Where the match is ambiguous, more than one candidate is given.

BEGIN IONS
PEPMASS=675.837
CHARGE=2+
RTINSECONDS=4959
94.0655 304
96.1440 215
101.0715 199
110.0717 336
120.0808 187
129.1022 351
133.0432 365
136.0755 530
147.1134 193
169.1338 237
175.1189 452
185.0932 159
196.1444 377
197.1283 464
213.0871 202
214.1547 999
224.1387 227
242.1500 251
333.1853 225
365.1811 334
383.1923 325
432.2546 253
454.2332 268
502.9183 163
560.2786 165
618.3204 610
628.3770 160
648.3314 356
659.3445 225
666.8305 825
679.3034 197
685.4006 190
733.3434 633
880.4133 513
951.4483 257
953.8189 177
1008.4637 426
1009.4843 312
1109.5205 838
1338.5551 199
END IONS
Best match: QLTGAFDSNIER [almost certain, 99%]
Intensity explained: 51% | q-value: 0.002 | Neutral mass: 1349.659 Da
Fragment matches: 101.0715 is a1 | 120.0808 is imm(F) | 175.1189 is y1 | 214.1547 is a2 | 224.1387 is b2-18 | 242.1500 is b2 | 383.1923 is b4-17 | 454.2332 is b5-17 | 618.3204 is b6 | 666.8305 is precursor-18(2+) | 733.3434 is b7 | 880.4133 is y7 | 951.4483 is y8 | 1008.4637 is y9 | 1109.5205 is y10

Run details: Digestion protease: trypsin. Data were collected with HCD fragmentation on Q Exactive.